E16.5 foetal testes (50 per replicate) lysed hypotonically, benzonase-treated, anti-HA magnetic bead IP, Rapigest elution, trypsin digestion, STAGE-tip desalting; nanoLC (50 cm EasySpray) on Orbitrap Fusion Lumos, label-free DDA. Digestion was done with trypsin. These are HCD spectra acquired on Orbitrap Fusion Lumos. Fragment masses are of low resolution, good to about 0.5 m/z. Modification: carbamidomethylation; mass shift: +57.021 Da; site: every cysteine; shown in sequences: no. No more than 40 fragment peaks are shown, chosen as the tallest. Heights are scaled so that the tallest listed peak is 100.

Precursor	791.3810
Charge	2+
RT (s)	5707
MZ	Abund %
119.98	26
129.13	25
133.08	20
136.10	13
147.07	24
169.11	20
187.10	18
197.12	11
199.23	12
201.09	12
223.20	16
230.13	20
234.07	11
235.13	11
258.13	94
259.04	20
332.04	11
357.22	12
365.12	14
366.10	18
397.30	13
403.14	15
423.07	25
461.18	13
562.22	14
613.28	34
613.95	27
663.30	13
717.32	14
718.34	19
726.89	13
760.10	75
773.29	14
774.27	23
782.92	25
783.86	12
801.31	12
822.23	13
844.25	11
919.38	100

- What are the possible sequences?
  AWVPVNNCYLMSK, confident, 99%

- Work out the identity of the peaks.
  258.13 (b2), 613.28 (y10++), 129.13 (y1-H2O), 147.07 (y1), 230.13 (a2), 365.12 (y3), 136.10 (imm Y), 461.18 (y4-NH3), 801.31 (y6), 357.22 (b3), 234.07 (y2)

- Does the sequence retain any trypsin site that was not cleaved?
  Zero.

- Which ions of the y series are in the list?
  y1, y2, y3, y6 and y10.